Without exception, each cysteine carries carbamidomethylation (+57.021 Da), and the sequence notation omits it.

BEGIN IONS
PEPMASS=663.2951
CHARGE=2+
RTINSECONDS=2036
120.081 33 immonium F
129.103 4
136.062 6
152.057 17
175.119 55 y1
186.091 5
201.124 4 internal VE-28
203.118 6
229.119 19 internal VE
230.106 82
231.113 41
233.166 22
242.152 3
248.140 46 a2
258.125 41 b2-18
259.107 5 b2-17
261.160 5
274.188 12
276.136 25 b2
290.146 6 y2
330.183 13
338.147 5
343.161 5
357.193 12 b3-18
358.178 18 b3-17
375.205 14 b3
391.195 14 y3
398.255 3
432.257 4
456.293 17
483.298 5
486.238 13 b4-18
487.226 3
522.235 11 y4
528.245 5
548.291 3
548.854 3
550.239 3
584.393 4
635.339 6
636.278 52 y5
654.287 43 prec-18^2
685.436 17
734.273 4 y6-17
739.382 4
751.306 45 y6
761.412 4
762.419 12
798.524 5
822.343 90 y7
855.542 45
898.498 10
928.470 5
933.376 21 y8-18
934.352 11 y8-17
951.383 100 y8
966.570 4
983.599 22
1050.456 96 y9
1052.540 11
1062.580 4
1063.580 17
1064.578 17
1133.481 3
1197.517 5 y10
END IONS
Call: QFVEADNMTDR
Assignment confidence: 0.99
Other contenders: -
Calculated mass: 1324.5718 Da | Intensity explained: 63% | Backbone bonds with an ion: 10 of 10 | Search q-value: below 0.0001 | From protein: Aminopeptidase N (pepN, Q57EC3) | Location: 714-724 | Protein's organism: Brucella abortus

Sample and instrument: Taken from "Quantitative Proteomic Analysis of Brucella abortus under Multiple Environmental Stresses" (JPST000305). Taxon: Brucella abortus. The sample: strain: 104-M; material: cells. Protein digestion was performed with trypsin. Measurements were performed with Q Exactive as the instrument.